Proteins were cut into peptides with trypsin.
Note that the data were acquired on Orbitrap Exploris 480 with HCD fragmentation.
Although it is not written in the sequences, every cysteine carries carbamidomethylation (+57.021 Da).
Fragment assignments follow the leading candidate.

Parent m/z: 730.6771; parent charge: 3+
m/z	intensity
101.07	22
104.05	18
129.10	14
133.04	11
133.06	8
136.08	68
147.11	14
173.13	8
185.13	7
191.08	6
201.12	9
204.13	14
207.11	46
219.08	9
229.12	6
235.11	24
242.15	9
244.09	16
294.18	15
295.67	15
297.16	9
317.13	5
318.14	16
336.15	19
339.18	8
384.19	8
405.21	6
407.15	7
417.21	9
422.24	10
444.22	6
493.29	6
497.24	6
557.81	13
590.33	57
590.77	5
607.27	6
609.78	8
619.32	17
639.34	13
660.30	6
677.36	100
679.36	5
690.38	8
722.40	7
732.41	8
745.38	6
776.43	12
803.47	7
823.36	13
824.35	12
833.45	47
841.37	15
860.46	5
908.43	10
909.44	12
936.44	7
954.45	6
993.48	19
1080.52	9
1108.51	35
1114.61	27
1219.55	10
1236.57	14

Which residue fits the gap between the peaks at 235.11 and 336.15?
The two peaks differ by 101.04; this matches threonine (T), residue mass 101.05.

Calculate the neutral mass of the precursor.
2189.009 Da, which is the difference m/z − 1.00728 multiplied by 3.

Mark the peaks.
147.11 → y1
294.18 → y2
422.24 → y3
590.33 → y5
295.67 → y5^2
677.36 → y6
339.18 → y6^2
776.43 → y7
833.45 → y8
993.48 → y9
497.24 → y9^2
1108.51 → y10
1236.57 → y11
235.11 → b2
336.15 → b3
841.37 → b7
954.45 → b8
129.10 → y1-H2O
405.21 → y3-NH3
1219.55 → y11-NH3
609.78 → y11-H2O^2
318.14 → b3-H2O
417.21 → b4-H2O
660.30 → b6-H2O
823.36 → b7-H2O
824.35 → b7-NH3
936.44 → b8-H2O
207.11 → a2
173.13 → internal TV-CO
201.12 → internal TV
229.12 → internal VE
242.15 → internal LQ
244.09 → internal EN
297.16 → internal PAQ
317.13 → internal CGV
384.19 → internal SPAQ
407.15 → internal ENY
101.07 → imm. Q
133.04 → imm. C(cam)
136.08 → imm. Y

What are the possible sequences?
AYTVENYLQDCGVSPAQFK (secure, 99%)
Probably co-isolated: TSEKDLAYMTGMQIGQMVGK/3 at m/z 730.02, with y2 204.13, y6 619.32, y7 732.41, y8 860.46, b8 908.43